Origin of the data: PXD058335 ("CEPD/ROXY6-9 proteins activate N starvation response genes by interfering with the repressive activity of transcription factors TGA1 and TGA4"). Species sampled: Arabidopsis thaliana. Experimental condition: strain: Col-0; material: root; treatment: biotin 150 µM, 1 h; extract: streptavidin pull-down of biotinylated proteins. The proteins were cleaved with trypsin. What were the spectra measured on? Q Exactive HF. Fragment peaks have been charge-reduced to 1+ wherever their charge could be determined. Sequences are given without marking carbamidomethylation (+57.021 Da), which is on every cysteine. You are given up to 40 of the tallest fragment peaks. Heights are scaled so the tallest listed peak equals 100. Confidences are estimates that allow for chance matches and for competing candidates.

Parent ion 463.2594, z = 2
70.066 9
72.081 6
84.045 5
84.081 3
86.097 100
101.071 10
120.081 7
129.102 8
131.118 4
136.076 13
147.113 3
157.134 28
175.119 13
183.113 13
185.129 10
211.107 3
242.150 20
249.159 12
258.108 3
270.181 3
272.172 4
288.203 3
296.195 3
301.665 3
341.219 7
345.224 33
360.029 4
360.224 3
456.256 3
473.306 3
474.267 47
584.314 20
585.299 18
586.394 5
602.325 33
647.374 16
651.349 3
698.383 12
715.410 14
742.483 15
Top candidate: (-17.03)-QVLQEGLR
Match probability: 0.99
Elemental formula: C40H68N12O13 | Calculated monoisotopic mass: 924.5029 Da | Mass error: +1.5 ppm | Measured neutral mass: 924.504 Da | Residues the ladder does not order: Q1-V2
Matched peaks:
70.066 9 ?
72.081 6 imm(V)
84.045 5 a1
84.081 3 ?
86.097 100 imm(L/I)
101.071 10 imm(Q)
120.081 7 ?
129.102 8 ?
131.118 4 ?
136.076 13 ?
147.113 3 ?
157.134 28 ?
175.119 13 y1
183.113 13 a2
185.129 10 ?
211.107 3 b2
242.150 20 internal-LQ
249.159 12 ?
258.108 3 internal-QE
270.181 3 ?
272.172 4 ?
288.203 3 y2
296.195 3 a3
301.665 3 y5^2
341.219 7 internal-VLQ
345.224 33 y3
360.029 4 ?
360.224 3 ?
456.256 3 y4-H2O
473.306 3 ?
474.267 47 y4
584.314 20 y5-H2O
585.299 18 y5-NH3
586.394 5 ?
602.325 33 y5
647.374 16 ?
651.349 3 ?
698.383 12 y6-NH3
715.410 14 y6
742.483 15 ?